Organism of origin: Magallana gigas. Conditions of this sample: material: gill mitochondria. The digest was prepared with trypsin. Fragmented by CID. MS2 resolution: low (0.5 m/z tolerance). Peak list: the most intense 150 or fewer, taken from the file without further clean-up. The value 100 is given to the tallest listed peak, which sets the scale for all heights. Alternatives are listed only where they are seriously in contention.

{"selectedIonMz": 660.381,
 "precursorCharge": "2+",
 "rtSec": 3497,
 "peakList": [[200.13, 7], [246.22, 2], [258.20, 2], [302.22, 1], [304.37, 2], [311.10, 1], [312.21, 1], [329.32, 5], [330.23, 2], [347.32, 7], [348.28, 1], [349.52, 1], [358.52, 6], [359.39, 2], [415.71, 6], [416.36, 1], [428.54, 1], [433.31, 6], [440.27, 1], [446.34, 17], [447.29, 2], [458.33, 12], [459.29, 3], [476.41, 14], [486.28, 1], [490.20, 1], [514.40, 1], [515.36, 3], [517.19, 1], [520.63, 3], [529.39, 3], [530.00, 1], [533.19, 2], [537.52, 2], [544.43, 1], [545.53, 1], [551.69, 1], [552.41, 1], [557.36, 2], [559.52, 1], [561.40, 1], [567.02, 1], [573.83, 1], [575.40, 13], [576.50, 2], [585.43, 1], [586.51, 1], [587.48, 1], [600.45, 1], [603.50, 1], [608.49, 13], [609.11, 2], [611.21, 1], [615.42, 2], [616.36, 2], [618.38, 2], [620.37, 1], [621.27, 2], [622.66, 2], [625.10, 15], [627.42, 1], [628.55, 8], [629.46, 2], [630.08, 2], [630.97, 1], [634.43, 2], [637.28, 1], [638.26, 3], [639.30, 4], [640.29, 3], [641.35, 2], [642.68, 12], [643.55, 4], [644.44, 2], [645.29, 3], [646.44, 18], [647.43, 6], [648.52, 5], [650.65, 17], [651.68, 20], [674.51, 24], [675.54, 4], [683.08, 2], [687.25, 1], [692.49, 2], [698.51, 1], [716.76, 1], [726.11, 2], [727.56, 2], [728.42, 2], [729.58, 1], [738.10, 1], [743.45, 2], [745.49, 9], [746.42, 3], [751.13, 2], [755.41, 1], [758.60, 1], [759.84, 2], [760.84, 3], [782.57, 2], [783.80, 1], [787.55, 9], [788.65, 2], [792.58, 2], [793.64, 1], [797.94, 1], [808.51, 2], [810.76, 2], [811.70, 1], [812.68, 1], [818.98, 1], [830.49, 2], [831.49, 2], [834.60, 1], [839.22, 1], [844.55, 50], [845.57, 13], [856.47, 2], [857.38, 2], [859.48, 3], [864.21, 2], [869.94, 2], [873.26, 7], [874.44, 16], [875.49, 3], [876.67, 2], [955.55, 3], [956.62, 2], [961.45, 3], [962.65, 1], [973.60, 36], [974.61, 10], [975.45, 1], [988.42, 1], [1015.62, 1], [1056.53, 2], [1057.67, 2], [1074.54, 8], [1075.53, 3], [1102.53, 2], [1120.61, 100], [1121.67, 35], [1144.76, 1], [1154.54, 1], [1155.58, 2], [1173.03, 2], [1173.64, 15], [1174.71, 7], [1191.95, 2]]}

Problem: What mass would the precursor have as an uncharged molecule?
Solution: 1318.747 Da. Working: subtract the proton mass 1.00728 from the m/z, then multiply by 2.

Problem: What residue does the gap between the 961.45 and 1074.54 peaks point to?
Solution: Spacing 113.09 -> leucine or isoleucine (L/I), residue mass 113.08.

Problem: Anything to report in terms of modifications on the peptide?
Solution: No modification to report.

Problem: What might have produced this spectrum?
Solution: AKFEGIVESLVK
How sure: 0.99

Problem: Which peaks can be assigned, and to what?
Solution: b2 (200.13); y2 (246.22); b3-H2O (329.32); b3 (347.32); y4 (446.34); y4 M+1 (447.29); b4-H2O (458.33); b4 (476.41); b5-H2O (515.36); b5 (533.19); y5 (575.40); y5 M+1 (576.50); y11^2 (625.10); b6 (646.44); b6 M+1 (647.43); precursor-H2O^2 (651.68); y6 (674.51); y6 M+1 (675.54); b7 (745.49); b7 M+1 (746.42); y7 (787.55); y7 M+1 (788.65); y8 (844.55); y8 M+1 (845.57); b8 (874.44); b8 M+1 (875.49); y9-H2O (955.55); b9 (961.45); b9 M+1 (962.65); y9 (973.60); y9 M+1 (974.61); b10 (1074.54); b10 M+1 (1075.53); y10 (1120.61); y10 M+1 (1121.67); b11 (1173.64); b11 M+1 (1174.71)

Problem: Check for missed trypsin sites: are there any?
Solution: Uncut after K2; total 1.